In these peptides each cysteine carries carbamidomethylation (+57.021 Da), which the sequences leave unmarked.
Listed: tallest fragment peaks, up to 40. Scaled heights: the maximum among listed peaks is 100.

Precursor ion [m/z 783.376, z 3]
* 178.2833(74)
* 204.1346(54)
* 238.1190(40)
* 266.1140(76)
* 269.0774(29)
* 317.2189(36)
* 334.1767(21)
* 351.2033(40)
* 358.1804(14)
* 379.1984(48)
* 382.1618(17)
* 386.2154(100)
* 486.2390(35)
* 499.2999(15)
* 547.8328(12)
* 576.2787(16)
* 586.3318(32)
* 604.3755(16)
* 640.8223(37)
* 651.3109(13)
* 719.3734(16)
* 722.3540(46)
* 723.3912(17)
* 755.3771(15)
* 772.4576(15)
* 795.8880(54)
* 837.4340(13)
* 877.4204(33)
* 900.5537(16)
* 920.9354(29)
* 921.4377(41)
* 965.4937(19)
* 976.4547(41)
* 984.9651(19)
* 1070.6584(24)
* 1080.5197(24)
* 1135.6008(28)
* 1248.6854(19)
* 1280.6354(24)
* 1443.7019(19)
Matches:
* EHIQSYFYSLDQNHSIPNR (almost certain)
Mods: none
Theoretical neutral mass: 2347.0982 Da
Explained intensity: 46%
Bond coverage: 13 of 18
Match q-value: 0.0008
Measured neutral mass: 2347.106 Da
Annotated peaks:
y3 386.2154
y4 499.2999
y5 586.3318
y11^2+ 640.8223
y12^2+ 722.3540
y6 723.3912
y13^2+ 795.8880
y7 837.4340
y14^2+ 877.4204
y15^2+ 920.9354
y15^2+ 13C 921.4377
y8 965.4937
y16-NH3^2+ 976.4547
y16^2+ 984.9651
y9 1080.5197
y11 1280.6354
y12 1443.7019

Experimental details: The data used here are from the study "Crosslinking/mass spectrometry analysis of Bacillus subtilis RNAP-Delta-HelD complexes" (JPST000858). Digestion enzyme: trypsin. Acquisition was done on Orbitrap Fusion Lumos.